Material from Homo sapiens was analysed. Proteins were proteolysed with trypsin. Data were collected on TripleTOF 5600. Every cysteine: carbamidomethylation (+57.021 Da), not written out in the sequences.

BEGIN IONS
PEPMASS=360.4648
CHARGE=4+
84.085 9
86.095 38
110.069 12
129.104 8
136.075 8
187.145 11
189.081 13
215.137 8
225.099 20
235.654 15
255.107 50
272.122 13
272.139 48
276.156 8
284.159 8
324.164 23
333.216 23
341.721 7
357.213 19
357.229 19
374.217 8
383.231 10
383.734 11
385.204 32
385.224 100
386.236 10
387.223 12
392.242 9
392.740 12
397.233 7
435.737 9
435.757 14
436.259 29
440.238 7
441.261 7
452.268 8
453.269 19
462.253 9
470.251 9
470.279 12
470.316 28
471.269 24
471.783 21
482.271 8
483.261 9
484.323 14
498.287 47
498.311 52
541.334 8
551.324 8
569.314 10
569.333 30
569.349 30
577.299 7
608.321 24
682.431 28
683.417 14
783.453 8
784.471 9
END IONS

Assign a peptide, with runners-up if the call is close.
- DRLLASTLVHSVK (99%)

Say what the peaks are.
mz,ion
86.095,imm L/I
110.069,imm H
129.104,y_1-H2O
225.099,int(HS)
255.107,b_2-NH3
272.139,b_2
333.216,y_3
341.721,y_6++
357.229,a_3
383.231,y_7-H2O++
383.734,y_7-NH3++
385.224,b_3
392.242,y_7++
435.757,b_8++
452.268,y_4-H2O
470.279,y_4
470.316,a_4
471.269,y_9++
498.311,b_4
551.324,b_5-H2O
569.333,b_5
682.431,y_6

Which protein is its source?
Bcl-2-associated transcription factor 1 (BCLAF1, Q9NYF8), residues 568 to 580.

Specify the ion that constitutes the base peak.
Ion b_3 is the peak at m/z 385.224: the first 3 residues (DRL), charge 1+.